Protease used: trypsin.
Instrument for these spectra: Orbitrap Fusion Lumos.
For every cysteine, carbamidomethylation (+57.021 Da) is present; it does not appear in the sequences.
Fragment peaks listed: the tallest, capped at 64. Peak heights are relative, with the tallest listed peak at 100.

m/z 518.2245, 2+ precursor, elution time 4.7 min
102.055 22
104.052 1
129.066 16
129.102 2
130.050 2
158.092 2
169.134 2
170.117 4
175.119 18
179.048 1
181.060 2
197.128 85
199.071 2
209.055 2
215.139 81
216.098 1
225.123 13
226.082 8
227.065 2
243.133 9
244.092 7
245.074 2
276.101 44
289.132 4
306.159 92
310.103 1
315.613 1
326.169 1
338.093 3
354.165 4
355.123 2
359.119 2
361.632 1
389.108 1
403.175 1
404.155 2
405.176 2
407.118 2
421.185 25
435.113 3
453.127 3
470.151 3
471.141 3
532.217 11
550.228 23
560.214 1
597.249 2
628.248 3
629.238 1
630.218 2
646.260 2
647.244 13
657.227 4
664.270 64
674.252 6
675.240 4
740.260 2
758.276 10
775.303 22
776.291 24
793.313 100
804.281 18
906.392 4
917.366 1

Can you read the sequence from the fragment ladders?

The precursor m/z of 518.2245 at charge 2+ translates to a neutral mass of 1034.434 Da.

y ladder, read from the C-terminal end, beginning with water plus a proton (19.018):
y1 175.119: +156.101 = R
y2 306.159: +131.040 = M
y3 421.185: +115.026 = D
y4 550.228: +129.043 = E
y5 664.270: +114.042 = N
y6 793.313: +129.043 = E
y7 906.392: +113.079 = L/I
The gap from the last y ion to the whole peptide (MH+) is 129.05, which corresponds to E

Record: peptide EIENEDMR, matched; mass 1034.434 Da, calculated. The ladders do not distinguish L from I.

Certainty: high, 99%
Labelled peaks:
ion	m/z
y6	793.313
y2	306.159
a2	215.139
y5	664.270
y3	421.185
y6-NH3	776.291
y4	550.228
a1	102.055
y6-H2O	775.303
y1	175.119
b2-H2O	225.123
y5-NH3	647.244
y4-H2O	532.217
b2	243.133
EN-H2O internal	226.082
EN internal	244.092
y2-NH3	289.132
b3-H2O	354.165
y7	906.392
y5-H2O	646.260
b5-H2O	597.249
y1-NH3	158.092
y3-NH3	404.155
NED internal	359.119
y3-H2O	403.175
EN-CO internal	216.098
M immonium	104.052